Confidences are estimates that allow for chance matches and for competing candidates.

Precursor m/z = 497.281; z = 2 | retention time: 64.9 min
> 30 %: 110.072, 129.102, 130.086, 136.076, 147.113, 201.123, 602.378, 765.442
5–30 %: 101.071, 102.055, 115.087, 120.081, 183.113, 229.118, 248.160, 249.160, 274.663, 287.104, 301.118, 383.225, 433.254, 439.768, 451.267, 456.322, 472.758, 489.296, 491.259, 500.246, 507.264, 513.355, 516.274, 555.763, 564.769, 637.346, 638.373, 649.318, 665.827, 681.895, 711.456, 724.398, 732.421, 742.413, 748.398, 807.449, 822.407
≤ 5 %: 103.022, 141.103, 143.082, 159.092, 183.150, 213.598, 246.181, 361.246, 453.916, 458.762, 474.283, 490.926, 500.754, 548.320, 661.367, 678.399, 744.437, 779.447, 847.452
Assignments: 129.102 -> y1-H2O, 130.086 -> y1-NH3, 136.076 -> immonium Y, 147.113 -> y1, 159.092 -> immonium W, 201.123 -> a2, 229.118 -> b2, 383.225 -> y5²⁺, 433.254 -> int YIR, 439.768 -> y6²⁺, 489.296 -> y3, 602.378 -> y4, 661.367 -> b5, 765.442 -> y5, 847.452 -> b6
Sequence: DLYIRWK - 0.99
Mods: none
Calculated mass: 992.5444 Da
Matched intensity: 51%
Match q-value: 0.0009
Neutral mass: 992.547 Da
Stretches of unproven order: none

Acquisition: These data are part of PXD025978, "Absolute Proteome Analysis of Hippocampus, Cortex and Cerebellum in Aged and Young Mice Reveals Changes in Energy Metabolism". Sample organism: Mus musculus. Recorded for this sample: strain: C57BL/10J; extract: SDS lysate, MED FASP LysC and trypsin digest. Proteins were cut into peptides with trypsin. Instrument used: Q Exactive HF. Fragmentation used: HCD.